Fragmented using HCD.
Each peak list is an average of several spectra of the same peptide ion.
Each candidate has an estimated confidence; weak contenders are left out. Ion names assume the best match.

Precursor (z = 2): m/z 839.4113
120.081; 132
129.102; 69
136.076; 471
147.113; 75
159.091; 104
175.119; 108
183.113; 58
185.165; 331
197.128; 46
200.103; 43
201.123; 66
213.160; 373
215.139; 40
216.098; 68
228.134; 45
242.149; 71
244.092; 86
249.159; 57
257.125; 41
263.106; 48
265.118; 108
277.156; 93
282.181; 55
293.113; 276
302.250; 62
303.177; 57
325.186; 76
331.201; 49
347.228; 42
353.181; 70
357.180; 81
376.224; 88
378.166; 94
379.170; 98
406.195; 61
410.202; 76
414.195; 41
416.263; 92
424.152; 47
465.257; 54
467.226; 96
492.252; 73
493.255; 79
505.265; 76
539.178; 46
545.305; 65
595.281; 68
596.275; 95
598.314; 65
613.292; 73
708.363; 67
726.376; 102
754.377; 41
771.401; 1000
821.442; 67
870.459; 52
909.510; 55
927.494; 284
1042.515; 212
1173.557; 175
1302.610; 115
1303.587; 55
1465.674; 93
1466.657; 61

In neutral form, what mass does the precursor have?
From (m/z − 1.00728) × 2 we get 1676.808 Da.

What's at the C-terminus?
Arginine (R).

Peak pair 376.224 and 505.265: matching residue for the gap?
They sit 129.041 apart, and that matches glutamate (E) (residue mass 129.043).

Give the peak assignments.
175.119 [y1], 545.305 [y4], 771.401 [y6], 870.459 [y7], 927.494 [y8], 1042.515 [y9], 1173.557 [y10], 1302.610 [y11], 1465.674 [y12], 213.160 [b2], 376.224 [b3], 505.265 [b4], 754.377 [y6-NH3], 185.165 [a2], 197.128 [internal VP], 249.159 [internal LY-CO], 265.118 [internal YE-CO], 277.156 [internal LY], 293.113 [internal YE], 406.195 [internal LYE], 424.152 [internal YEM], 539.178 [internal YEMD], 136.076 [imm(Y)], 1466.657 [y12 isotope]

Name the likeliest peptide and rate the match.
VLYEMDGVPEE[Carbamidomethyl]LAR - 0.90 / VLYEMDGVPE[Carbamidomethyl]ELAR - 0.10
Localization is not certain.

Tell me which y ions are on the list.
y1, y4, y6, y7, y8, y9, y10, y11 and y12.